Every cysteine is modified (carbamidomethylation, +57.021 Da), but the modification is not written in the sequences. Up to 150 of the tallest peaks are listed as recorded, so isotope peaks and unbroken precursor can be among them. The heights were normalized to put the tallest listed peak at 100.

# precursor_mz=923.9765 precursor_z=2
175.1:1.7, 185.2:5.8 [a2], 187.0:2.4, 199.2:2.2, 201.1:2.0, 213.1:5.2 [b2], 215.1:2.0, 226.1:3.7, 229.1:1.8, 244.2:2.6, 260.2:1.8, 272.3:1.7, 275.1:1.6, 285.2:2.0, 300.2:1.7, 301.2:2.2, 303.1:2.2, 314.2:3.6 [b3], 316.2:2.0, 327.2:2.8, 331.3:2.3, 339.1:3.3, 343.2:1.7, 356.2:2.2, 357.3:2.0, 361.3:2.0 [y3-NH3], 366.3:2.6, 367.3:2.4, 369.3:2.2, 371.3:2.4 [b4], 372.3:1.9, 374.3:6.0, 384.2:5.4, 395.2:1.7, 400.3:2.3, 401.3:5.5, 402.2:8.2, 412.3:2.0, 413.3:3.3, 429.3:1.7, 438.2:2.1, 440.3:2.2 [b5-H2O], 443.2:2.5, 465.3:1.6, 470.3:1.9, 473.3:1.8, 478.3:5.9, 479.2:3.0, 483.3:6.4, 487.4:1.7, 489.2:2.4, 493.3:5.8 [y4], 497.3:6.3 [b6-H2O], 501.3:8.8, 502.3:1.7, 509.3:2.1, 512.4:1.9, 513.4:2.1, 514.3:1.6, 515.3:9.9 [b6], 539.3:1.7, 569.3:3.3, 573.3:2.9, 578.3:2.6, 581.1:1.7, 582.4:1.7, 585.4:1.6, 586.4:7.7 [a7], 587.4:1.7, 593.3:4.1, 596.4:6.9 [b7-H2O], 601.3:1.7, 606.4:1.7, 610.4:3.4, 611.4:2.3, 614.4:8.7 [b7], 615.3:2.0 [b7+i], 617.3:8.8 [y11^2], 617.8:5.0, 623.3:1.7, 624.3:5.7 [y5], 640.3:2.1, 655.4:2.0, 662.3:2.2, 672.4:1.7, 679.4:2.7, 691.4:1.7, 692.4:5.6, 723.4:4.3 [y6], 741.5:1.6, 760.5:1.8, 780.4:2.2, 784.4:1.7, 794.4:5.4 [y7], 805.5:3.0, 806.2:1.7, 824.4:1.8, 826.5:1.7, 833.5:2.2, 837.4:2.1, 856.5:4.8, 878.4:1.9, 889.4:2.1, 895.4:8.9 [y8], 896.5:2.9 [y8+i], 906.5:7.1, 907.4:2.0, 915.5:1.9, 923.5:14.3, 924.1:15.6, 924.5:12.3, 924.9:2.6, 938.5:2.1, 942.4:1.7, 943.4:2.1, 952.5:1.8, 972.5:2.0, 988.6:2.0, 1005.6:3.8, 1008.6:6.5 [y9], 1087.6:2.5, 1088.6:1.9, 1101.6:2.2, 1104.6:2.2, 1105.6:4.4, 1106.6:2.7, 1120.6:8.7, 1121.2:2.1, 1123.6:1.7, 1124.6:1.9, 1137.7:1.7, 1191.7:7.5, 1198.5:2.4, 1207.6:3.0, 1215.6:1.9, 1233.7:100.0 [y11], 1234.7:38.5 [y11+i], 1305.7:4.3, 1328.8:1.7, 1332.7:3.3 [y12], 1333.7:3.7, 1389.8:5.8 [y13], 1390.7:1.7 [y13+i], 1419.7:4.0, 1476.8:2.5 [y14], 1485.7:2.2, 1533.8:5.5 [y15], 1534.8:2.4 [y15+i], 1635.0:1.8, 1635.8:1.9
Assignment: VITGSGVPQLTAVMDCAK
Conf.: confident
Modifications: only the fixed ones
Precursor error: +3.0 ppm
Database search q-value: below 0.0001
Protein: Inosine-5'-monophosphate dehydrogenase (guaB, A9A5Y7)
Order taken from the database: V1-I2, P8-Q9, D15-K18

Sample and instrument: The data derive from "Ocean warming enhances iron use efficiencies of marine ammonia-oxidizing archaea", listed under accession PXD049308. Biological source: Nitrosopumilus maritimus SCM1. Recorded for this sample: strain: SCM1; material: whole cells; medium: trace metal clean medium with 1 mM ammonia. Protein cleavage by trypsin. Measurements were performed with Orbitrap Fusion as the instrument. Fragment masses are of low resolution, good to about 0.5 m/z.